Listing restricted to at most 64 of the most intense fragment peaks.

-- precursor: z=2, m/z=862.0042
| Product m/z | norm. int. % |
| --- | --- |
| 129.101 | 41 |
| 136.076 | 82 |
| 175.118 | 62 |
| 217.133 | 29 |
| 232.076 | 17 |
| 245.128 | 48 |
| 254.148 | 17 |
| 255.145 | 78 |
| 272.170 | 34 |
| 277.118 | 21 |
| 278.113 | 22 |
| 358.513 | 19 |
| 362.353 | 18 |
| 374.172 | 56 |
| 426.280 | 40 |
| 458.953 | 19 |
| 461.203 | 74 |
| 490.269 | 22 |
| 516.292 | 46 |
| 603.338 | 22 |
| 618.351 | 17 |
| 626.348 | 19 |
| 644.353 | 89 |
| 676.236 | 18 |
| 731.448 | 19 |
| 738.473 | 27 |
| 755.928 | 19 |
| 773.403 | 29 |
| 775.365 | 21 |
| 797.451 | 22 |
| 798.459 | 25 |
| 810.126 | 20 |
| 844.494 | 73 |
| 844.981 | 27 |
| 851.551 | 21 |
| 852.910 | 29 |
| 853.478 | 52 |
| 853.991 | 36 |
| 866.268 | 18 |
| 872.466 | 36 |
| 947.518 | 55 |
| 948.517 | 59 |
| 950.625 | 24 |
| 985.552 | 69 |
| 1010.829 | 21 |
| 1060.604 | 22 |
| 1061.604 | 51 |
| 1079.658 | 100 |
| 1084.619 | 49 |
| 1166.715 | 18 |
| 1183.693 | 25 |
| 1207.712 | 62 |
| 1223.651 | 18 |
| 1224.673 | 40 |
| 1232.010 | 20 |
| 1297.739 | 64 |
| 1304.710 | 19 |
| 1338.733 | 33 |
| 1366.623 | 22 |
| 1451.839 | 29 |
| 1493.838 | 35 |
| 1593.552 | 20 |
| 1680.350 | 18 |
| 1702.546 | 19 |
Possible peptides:
1. LVGRNVVIVEQPFPR 99%
Mods: none
Chemical formula: C79H131N23O20
Theoretical neutral mass: 1721.9941 Da
Neutral mass: 1721.994 Da
Stretches of unproven order: L1-V2, G3-R4, P12-F13
Explained peaks: 175.118 -> y1 | 217.133 -> PF-CO internal | 245.128 -> PF internal | 255.145 -> y2-NH3 | 272.170 -> y2 | 426.280 -> b4 | 516.292 -> y4 | 644.353 -> y5 | 738.473 -> b7 | 755.928 -> y13^2 | 773.403 -> y6 | 851.551 -> b8 | 853.478 -> precursor-NH3^2 | 872.466 -> y7 | 950.625 -> b9 | 985.552 -> y8 | 1079.658 -> b10 | 1084.619 -> y9 | 1183.693 -> y10 | 1207.712 -> b11 | 1297.739 -> y11 | 1451.839 -> b13 | 1493.838 -> y13-NH3

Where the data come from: The sample: run type: standard. Fragmentation was carried out by HCD. Origin: chemical peptide synthesis.